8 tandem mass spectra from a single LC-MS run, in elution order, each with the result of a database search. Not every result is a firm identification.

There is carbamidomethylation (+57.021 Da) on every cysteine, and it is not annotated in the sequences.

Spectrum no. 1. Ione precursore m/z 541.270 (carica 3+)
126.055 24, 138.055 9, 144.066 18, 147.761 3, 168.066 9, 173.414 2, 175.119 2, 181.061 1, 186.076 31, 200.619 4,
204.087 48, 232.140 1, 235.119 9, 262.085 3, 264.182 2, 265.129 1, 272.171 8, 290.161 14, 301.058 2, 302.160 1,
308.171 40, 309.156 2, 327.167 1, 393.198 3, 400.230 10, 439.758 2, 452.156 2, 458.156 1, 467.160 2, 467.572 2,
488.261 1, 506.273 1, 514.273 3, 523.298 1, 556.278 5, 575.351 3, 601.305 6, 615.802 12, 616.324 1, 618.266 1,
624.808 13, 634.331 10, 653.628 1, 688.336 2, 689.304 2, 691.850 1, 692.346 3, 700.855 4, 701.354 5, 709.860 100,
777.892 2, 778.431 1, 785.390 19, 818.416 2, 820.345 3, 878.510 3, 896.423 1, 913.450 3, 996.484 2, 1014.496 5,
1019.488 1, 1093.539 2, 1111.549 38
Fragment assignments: 175.119 [y1+] | 232.140 [y2+] | 400.230 [y4+] | 200.619 [y4++] | 514.273 [y5+] | 601.305 [y6+] | 688.336 [y7+] | 785.390 [y8+] | 393.198 [y8++] | 913.450 [y9+] | 1014.496 [y10+] | 1111.549 [y11+] | 556.278 [y11++] | 624.808 [y12++] | 308.171 [b3+] | 506.273 [b5+] | 634.331 [b6+] | 818.416 [b8+] | 1019.488 [b10+] | 896.423 [y9-NH3+] | 996.484 [y10-H2O+] | 1093.539 [y11-H2O+] | 615.802 [y12-H2O++] | 290.161 [b3-H2O+] | 488.261 [b5-H2O+] | 616.324 [b6-H2O+] | 309.156 [b6-NH3++] | 138.055 [ox HexNAc fragment] | 144.066 [ox HexNAc fragment] | 168.066 [ox HexNAc-2H2O] | 186.076 [ox HexNAc-H2O] | 204.087 [ox HexNAc] | 709.860 [Y0++] | 235.119 [int HP] | 327.167 [int PTQ]
Peptide: AVHPTQPSSNPAGR and O-linked sugar of composition HexNAc1 (+203.079 Da), position not fixed by the fragments (90%)

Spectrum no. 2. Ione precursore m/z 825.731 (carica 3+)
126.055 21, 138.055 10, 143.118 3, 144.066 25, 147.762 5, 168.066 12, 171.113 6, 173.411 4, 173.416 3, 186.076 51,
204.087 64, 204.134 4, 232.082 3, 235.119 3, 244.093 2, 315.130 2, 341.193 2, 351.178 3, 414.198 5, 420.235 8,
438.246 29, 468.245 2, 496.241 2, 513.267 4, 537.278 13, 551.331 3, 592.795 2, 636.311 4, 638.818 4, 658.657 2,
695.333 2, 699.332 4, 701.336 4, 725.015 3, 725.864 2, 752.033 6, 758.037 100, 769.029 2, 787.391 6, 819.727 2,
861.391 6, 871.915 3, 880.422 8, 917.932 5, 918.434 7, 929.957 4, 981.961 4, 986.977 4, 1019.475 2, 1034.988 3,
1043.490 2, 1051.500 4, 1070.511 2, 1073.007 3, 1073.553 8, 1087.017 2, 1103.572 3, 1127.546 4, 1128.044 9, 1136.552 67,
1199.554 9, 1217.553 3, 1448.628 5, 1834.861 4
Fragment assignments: 204.134 [y2+] | 341.193 [y3+] | 438.246 [y4+] | 551.331 [y5+] | 1073.553 [y10+] | 537.278 [y10++] | 787.391 [y14++] | 880.422 [y16++] | 929.957 [y17++] | 986.977 [y18++] | 1051.500 [y19++] | 701.336 [y19+++] | 1087.017 [y20++] | 725.015 [y20+++] | 171.113 [b2+] | 414.198 [b4+] | 513.267 [b5+] | 699.332 [b7+] | 1070.511 [b10+] | 1199.554 [b11+] | 861.391 [b16++] | 1834.861 [b17+] | 917.932 [b17++] | 1034.988 [b19++] | 420.235 [y4-H2O+] | 592.795 [y11-H2O++] | 871.915 [y16-NH3++] | 496.241 [b5-NH3+] | 143.118 [a2+] | 138.055 [ox HexNAc fragment] | 144.066 [ox HexNAc fragment] | 168.066 [ox HexNAc-2H2O] | 186.076 [ox HexNAc-H2O] | 204.087 [ox HexNAc] | 758.037 [Y0+++] | 1136.552 [Y0++] | 235.119 [int PH] | 244.093 [int EN] | 315.130 [int AEN] | 636.311 [int PSSNHI] | 918.434 [b17++ iso1]
Peptide: VAENVADKNEEPSSNHIPHGK with O-linked sugar of composition HexNAc1 (+203.079 Da); the site is not settled (90%)

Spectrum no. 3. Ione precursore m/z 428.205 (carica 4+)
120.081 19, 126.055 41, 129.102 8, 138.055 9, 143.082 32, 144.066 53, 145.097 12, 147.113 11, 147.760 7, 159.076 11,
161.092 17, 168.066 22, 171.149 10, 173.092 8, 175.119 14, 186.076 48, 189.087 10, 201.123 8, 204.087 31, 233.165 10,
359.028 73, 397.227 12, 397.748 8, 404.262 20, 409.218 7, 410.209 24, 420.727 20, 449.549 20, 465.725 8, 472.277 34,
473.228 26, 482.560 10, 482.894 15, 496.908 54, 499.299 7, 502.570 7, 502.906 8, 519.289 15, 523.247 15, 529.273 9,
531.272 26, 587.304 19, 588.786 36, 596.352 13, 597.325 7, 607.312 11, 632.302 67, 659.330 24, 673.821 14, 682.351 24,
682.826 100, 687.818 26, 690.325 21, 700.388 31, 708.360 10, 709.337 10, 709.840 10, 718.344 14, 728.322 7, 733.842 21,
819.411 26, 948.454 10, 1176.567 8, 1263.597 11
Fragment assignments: 175.119 [y1+] | 404.262 [y3+] | 519.289 [y4+] | 682.351 [y5+] | 819.411 [y6+] | 410.209 [y6++] | 948.454 [y7+] | 531.272 [y8++] | 1176.567 [y9+] | 588.786 [y9++] | 1263.597 [y10+] | 632.302 [y10++] | 682.826 [y11++] | 718.344 [y12++] | 143.082 [b2+] | 465.725 [y7-H2O++] | 673.821 [y11-H2O++] | 709.337 [y12-H2O++] | 138.055 [ox HexNAc fragment] | 144.066 [ox HexNAc fragment] | 168.066 [ox HexNAc-2H2O] | 186.076 [ox HexNAc-H2O] | 204.087 [ox HexNAc] | 502.906 [Y0+++] | 145.097 [int AT-CO] | 161.092 [int TS-CO] | 173.092 [int AT] | 189.087 [int TS] | 709.840 [y12-H2O++ iso1]
Peptide: AATSDLEHYDKTR and O-linked sugar of composition HexNAc1 (+203.079 Da), position not fixed by the fragments (90%)

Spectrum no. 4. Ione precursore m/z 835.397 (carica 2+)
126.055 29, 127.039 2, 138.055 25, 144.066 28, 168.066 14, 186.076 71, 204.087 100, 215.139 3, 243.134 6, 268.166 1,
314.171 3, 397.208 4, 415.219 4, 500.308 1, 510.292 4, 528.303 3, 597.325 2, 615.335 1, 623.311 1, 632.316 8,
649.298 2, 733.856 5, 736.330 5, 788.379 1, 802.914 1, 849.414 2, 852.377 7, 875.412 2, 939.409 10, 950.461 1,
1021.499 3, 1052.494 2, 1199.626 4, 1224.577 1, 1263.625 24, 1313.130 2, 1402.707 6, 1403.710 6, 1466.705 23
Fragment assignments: 649.298 [y5+] | 736.330 [y6+] | 849.414 [y7+] | 950.461 [y8+] | 1021.499 [y9+] | 243.134 [b2+] | 314.171 [b3+] | 415.219 [b4+] | 528.303 [b5+] | 615.335 [b6+] | 397.208 [b4-H2O+] | 510.292 [b5-H2O+] | 597.325 [b6-H2O+] | 215.139 [a2+] | 500.308 [a5+] | 138.055 [ox HexNAc fragment] | 144.066 [ox HexNAc fragment] | 168.066 [ox HexNAc-2H2O] | 186.076 [ox HexNAc-H2O] | 204.087 [ox HexNAc] | 632.316 [Y0++] | 733.856 [Y1++] | 1263.625 [Y0+] | 1466.705 [Y1+]
Peptide: LEATISPETM(ox)R with O-linked sugar of composition HexNAc2 (+406.159 Da); the site is not settled (90%)

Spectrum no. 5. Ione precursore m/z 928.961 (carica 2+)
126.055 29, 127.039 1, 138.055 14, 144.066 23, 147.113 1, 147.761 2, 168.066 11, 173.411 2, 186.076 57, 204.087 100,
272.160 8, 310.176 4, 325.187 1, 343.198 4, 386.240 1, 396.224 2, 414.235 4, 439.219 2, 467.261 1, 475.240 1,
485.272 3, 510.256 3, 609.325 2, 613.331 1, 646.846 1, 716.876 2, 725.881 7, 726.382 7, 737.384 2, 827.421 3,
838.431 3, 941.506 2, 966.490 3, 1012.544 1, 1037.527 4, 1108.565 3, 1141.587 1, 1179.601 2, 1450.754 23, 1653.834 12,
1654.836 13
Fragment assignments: 147.113 [y1+] | 310.176 [y2+] | 439.219 [y3+] | 510.256 [y4+] | 609.325 [y5+] | 737.384 [y6+] | 838.431 [y7+] | 966.490 [y8+] | 1037.527 [y9+] | 1108.565 [y10+] | 1179.601 [y11+] | 646.846 [y12++] | 272.160 [b3+] | 343.198 [b4+] | 414.235 [b5+] | 485.272 [b6+] | 613.331 [b7+] | 941.506 [b10+] | 1012.544 [b11+] | 1141.587 [b12+] | 475.240 [y8-NH3++] | 325.187 [b4-H2O+] | 396.224 [b5-H2O+] | 467.261 [b6-H2O+] | 386.240 [a5+] | 138.055 [ox HexNAc fragment] | 144.066 [ox HexNAc fragment] | 168.066 [ox HexNAc-2H2O] | 186.076 [ox HexNAc-H2O] | 204.087 [ox HexNAc] | 725.881 [Y0++] | 827.421 [Y1++] | 1450.754 [Y0+] | 1653.834 [Y1+] | 726.382 [Y0++ iso1] | 1654.836 [Y1+ iso1]
Peptide: SALAAAQTQVAEYK and O-linked sugar of composition HexNAc2 (+406.159 Da), position not fixed by the fragments (90%)

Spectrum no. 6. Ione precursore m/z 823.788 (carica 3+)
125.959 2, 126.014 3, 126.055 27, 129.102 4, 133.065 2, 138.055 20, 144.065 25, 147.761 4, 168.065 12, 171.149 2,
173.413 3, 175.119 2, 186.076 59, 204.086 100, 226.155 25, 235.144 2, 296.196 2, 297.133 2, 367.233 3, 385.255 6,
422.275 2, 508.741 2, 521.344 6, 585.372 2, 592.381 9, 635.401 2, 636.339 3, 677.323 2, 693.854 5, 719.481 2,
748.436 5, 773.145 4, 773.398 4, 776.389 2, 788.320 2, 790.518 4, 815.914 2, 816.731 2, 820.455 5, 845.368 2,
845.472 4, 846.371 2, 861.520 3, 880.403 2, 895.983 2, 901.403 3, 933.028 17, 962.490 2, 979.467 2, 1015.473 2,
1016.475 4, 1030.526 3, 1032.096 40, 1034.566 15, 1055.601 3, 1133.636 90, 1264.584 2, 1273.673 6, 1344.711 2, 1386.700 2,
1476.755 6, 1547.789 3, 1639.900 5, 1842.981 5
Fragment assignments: 175.119 [y1+] | 677.323 [y6+] | 776.389 [y7+] | 962.490 [y9+] | 1273.673 [y12+] | 1344.711 [y13+] | 1639.900 [y16+] | 820.455 [y16++] | 933.028 [y18++] | 296.196 [b3+] | 521.344 [b5+] | 719.481 [b7+] | 790.518 [b8+] | 635.401 [b13-H2O++] | 171.149 [a2+] | 138.055 [ox HexNAc fragment] | 144.065 [ox HexNAc fragment] | 168.065 [ox HexNAc-2H2O] | 186.076 [ox HexNAc-H2O] | 204.086 [ox HexNAc] | 1032.096 [Y0++] | 1133.636 [Y1++] | 226.155 [int PK] | 367.233 [int PVVA] | 422.275 [int VPKP] | 592.381 [int PKPVVA]
Peptide: VVPKPVVAPTLSVVQTEGSR with O-linked sugar of composition HexNAc2 (+406.159 Da); the site is not settled (90%)

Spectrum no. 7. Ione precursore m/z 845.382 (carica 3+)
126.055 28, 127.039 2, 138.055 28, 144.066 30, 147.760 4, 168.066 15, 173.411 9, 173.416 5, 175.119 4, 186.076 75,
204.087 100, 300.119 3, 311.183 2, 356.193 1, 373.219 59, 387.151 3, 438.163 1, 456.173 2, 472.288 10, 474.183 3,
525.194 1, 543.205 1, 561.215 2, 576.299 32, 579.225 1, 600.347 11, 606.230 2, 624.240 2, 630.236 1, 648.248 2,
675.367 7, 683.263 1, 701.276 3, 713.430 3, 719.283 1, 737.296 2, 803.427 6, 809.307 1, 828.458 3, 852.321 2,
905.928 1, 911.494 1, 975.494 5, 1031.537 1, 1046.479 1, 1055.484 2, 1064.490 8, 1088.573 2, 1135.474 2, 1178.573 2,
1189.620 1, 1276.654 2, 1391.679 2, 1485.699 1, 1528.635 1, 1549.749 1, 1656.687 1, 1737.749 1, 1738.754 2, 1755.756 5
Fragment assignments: 175.119 [y1+] | 373.219 [y3+] | 472.288 [y4+] | 600.347 [y5+] | 713.430 [y6+] | 828.458 [y7+] | 975.494 [y8+] | 1088.573 [y9+] | 1189.620 [y10+] | 1276.654 [y11+] | 1391.679 [y12+] | 1549.749 [y14+] | 905.928 [y17++] | 579.225 [b6+] | 737.296 [b8+] | 852.321 [b9+] | 1528.635 [b15+] | 1656.687 [b16+] | 1755.756 [b17+] | 356.193 [y3-NH3+] | 911.494 [y8-CH4SO+] | 300.119 [b3-H2O+] | 387.151 [b4-H2O+] | 474.183 [b5-H2O+] | 561.215 [b6-H2O+] | 648.248 [b7-H2O+] | 719.283 [b8-H2O+] | 1135.474 [b12-H2O+] | 1737.749 [b17-H2O+] | 138.055 [ox HexNAc fragment] | 144.066 [ox HexNAc fragment] | 168.066 [ox HexNAc-2H2O] | 186.076 [ox HexNAc-H2O] | 204.087 [ox HexNAc] | 1064.490 [Y0++] | 1738.754 [b17-H2O+ iso1]
Peptide: DTTSSSSADSTIM(ox)DIQVPTR with O-linked sugar of composition HexNAc2 (+406.159 Da) (unlocalised) (90%)

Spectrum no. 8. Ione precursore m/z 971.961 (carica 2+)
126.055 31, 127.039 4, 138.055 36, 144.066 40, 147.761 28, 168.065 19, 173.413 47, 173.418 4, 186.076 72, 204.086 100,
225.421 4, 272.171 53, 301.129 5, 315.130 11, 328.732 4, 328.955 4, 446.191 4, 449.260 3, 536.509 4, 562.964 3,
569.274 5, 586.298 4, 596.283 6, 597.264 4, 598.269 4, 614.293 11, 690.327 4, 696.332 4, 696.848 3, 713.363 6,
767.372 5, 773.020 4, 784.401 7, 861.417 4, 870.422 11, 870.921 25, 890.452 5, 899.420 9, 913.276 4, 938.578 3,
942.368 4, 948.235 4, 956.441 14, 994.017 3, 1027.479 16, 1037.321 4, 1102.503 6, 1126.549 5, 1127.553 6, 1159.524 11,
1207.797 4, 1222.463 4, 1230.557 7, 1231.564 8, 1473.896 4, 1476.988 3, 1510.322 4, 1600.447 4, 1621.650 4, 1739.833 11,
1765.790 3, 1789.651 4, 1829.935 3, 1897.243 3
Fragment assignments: none
Peptide: unidentified

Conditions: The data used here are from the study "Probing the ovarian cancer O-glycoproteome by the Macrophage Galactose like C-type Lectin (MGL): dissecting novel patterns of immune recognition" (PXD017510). The analysed material came from Homo sapiens. The study probes the ovarian cancer O-glycoproteome for Tn-carrying glycopeptides that bind the dendritic cell lectin MGL, using lectin weak affinity chromatography with MGL or VVA on glycoengineered ovarian cancer cells (COSMC knockout SimpleCells) and tumor tissues. These runs are VVA-enriched glycopeptides from total cell lysate or secretome of two ovarian cancer cell lines. Cell lysate or neuraminidase-treated conditioned medium digested with trypsin, C18 cleanup, neuraminidase, VVA lectin weak affinity chromatography enrichment of Tn glycopeptides, StageTip desalting; nanoLC Orbitrap Fusion with top-5 HCD and ETD fragmentation. The digestion used trypsin. Instrument: Orbitrap Fusion (fragmentation by HCD).